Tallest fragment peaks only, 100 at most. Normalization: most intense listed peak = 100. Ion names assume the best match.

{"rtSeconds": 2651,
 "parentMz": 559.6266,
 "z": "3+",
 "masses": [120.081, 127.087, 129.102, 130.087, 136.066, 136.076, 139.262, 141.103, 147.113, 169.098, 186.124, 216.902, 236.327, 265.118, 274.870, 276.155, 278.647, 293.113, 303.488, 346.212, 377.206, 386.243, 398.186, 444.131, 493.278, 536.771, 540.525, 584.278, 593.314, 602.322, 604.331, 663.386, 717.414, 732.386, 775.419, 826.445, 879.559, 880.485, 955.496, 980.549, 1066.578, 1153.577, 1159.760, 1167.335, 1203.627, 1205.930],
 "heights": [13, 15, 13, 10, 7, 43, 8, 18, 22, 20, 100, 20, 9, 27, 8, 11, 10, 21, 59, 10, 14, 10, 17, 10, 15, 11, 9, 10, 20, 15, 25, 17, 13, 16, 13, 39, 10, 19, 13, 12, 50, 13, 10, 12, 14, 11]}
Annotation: 147.113: y1 +K | 276.155: y2 +E | 377.206: y3 +T | 604.331: y5 +NL | 717.414: y6 +I | 880.485: y7 +Y | 1066.578: y9 +SV | 1203.627: y10 +H | 602.322: y10^2+ | 732.386: y12^2+ +PY | 129.102: y1-H2O | 130.087: y1-NH3 | 593.314: y10-H2O^2+ | 186.124: a2 | 136.076: immonium Y
Match: NVPYHSVYINLTEK, probability 0.99
Intensity explained: 45% | Bond coverage: 9 of 13 | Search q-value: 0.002 | Source protein: Glutathione S transferase O3 (GstO3, Q9VSL2) | Stretches of unproven order: N1-V2, P3-Y4, S6-V7, N10-L11

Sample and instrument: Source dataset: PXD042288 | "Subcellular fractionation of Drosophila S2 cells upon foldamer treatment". Sample species: Drosophila melanogaster. Sample details: material: cultured cells; medium: Schneider's Drosophila medium; time: 48 h. Cleavage enzyme: trypsin. Recorded with HCD fragmentation (instrument: Q Exactive HF).